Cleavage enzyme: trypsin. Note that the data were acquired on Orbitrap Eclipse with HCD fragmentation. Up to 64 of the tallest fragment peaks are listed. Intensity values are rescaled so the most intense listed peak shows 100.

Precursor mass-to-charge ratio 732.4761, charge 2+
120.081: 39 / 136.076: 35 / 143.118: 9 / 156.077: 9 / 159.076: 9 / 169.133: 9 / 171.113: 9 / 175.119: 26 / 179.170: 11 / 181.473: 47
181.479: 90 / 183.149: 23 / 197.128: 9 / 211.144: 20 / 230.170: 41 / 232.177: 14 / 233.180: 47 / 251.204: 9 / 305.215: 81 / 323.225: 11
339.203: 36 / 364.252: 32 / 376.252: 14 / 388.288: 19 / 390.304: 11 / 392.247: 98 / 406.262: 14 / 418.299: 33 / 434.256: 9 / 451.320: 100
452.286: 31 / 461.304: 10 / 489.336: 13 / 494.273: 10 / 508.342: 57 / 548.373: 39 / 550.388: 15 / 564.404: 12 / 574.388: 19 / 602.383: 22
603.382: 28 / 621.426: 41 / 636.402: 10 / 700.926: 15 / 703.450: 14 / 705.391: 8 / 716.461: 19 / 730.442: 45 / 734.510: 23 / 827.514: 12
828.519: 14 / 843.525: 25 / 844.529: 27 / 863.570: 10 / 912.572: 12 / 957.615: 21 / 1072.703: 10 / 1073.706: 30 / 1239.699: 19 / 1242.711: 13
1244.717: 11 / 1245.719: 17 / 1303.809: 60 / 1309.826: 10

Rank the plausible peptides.
- [TMTpro]-SPLQLLGK[TMTpro], probability 99%

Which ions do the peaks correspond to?
305.215	cleaved tag
339.203	PLQ internal
364.252	a1
392.247	b1
451.320	y1
452.286	PLQL internal
461.304	a2
508.342	y2
574.388	a3
602.383	b3
621.426	y3
730.442	b4
734.510	y4
843.525	b5
1072.703	y7

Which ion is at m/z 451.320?
That peak, m/z 451.320, is y1: the last residue (K), charge 1+.

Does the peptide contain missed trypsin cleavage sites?
Zero.